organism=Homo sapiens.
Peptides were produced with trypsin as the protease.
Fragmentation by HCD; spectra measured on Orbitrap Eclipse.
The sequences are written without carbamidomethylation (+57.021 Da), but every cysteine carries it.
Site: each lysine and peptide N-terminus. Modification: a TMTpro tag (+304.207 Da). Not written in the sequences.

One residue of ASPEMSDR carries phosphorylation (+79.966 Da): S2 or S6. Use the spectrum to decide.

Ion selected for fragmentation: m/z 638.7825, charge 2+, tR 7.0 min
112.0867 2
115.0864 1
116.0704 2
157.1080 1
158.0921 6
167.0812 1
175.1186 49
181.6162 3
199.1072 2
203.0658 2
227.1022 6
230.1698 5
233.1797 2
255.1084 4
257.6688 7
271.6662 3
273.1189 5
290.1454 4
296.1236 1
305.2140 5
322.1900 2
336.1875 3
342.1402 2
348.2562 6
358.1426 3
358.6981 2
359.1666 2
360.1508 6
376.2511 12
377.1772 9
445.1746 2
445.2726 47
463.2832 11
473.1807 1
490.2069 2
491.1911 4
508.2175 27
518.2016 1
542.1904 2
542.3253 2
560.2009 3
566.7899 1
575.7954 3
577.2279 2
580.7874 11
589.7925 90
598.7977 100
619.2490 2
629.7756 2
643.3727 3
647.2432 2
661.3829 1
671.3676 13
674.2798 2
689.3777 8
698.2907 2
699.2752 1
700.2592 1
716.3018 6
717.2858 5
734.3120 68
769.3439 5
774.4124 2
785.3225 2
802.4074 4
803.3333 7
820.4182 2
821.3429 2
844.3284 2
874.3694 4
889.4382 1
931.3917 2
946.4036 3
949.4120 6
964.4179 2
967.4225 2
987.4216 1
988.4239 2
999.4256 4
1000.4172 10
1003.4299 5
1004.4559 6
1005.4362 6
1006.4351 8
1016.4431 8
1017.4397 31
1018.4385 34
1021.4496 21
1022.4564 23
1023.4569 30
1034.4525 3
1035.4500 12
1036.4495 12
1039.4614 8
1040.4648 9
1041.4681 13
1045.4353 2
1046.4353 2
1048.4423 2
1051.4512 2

Result: site S2, AS[Phospho]PEMSDR. The site that agrees with y3 at 377.1772, y4 at 508.2175 and y6 at 734.3120 is S2 and not S6.

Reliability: 0.99
Labelled peaks:
parent-H3PO4++	589.7925
y6	734.3120
y1	175.1186
b2-H3PO4	445.2726
y4	508.2175
b4-H3PO4	671.3676
b1	376.2511
y3	377.1772
y7-H3PO4	803.3333
y6-H2O	716.3018
y1-NH3	158.0921
y3-NH3	360.1508
int(PE)	227.1022
a1	348.2562
cleaved tag	305.2140
y2-NH3	273.1189
y6-NH3	717.2858
b4	769.3439
y4-NH3	491.1911
y2	290.1454
b5-H3PO4	802.4074
int(PEMSD)	560.2009
int(PEM)	358.1426
parent-H2O++	629.7756
immonium R-NH3	112.0867
y5-H2O	619.2490
y4-H2O	490.2069
int(SD)	203.0658
int(PEMS)	445.1746
b3-H3PO4	542.3253
y3-H2O	359.1666
int(PE-CO)	199.1072
y1-H2O	157.1080
b6-H3PO4	889.4382
b6	987.4216